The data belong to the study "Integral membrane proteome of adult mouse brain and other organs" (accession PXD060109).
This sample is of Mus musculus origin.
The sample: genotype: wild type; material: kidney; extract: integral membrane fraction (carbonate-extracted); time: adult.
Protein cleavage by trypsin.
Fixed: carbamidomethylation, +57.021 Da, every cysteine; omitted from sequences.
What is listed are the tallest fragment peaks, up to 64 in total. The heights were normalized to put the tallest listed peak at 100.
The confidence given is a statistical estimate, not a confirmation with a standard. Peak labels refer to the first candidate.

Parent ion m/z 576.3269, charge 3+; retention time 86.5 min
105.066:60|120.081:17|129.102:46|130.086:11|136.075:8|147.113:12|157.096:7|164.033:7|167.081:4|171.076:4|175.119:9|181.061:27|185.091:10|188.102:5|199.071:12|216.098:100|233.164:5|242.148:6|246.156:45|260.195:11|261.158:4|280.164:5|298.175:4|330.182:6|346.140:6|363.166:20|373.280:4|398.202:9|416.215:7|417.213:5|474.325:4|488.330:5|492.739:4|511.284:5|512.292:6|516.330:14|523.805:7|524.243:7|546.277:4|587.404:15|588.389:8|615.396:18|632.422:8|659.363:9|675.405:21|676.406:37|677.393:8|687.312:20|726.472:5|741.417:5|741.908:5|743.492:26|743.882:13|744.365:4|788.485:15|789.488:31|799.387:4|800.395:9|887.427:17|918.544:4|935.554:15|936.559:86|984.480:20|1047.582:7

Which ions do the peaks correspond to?
175.119 y1; 246.156 y2; 524.243 y4; 687.312 y5; 800.395 y6; 887.427 y7; 984.480 y8; 492.739 y8++; 516.330 b4; 615.396 b5; 743.492 b6; 741.417 b12++; 726.472 b6-NH3; 587.404 a5; 280.164 int PSL-H2O; 298.175 int PSL; 120.081 immonium F; 136.075 immonium Y

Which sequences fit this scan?
* RLFVVKPSLYYDAR 99%
Looks chimeric with: SQFLSNTIIK, 2+, precursor 575.83. Ions: 147.113 y1; 216.098 b2; 260.195 y2; 363.166 b3; 373.280 y3; 474.325 y4; 675.405 y6; 788.485 y7; 935.554 y8